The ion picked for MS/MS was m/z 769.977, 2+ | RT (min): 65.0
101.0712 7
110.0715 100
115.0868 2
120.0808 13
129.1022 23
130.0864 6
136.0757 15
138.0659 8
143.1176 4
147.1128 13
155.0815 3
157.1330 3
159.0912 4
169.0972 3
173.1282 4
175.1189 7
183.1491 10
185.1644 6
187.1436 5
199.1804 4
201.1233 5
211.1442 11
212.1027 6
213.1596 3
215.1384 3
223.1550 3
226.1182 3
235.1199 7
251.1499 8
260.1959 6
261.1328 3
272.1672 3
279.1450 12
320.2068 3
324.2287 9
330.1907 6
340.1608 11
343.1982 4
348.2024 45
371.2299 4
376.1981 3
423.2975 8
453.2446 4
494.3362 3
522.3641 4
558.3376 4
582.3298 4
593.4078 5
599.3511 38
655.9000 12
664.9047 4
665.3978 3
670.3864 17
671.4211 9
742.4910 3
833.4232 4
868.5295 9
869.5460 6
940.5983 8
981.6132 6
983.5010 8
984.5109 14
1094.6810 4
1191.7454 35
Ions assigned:
- 101.0712: Imm-Q
- 110.0715: Imm-H
- 129.1022: y1-H2O
- 130.0864: y1-NH3
- 147.1128: y1
- 169.0972: int. AP
- 183.1491: a2
- 185.1644: int. LV-CO
- 211.1442: b2
- 212.1027: int. PN
- 213.1596: int. LV
- 223.1550: int. LH-CO
- 235.1199: int. HP
- 251.1499: int. LH
- 260.1959: y2
- 320.2068: a3
- 324.2287: int. PLL
- 330.1907: b3-H2O
- 340.1608: int. PNQ
- 348.2024: b3
- 371.2299: y3-NH3
- 423.2975: int. PLLV
- 453.2446: int. PNQL
- 522.3641: int. PLLVV
- 558.3376: b5
- 582.3298: y5-NH3
- 599.3511: y5
- 664.9047: y12++
- 670.3864: y6
- 671.4211: b6
- 868.5295: y8
- 869.5460: b8
- 940.5983: b9
- 981.6132: y9
- 1094.6810: y10
- 1191.7454: y11
Possible peptides:
- PLHPLLVVAPNQLK: 0.99
Calculated mass: 1537.9344 Da; Intensity explained: 74%; Protein match: Zinc phosphodiesterase ELAC protein 2 (ELAC2, Q9BQ52); Location: 572-585; Observed mass: 1537.939 Da

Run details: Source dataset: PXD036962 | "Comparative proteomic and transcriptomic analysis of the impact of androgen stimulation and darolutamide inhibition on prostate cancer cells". Sampled organism(s): Homo sapiens. Experimental condition: strain: VCaP; material: prostate cancer cell line. The protease used was trypsin. The instrument was Q Exactive Plus, and the fragmentation method was HCD.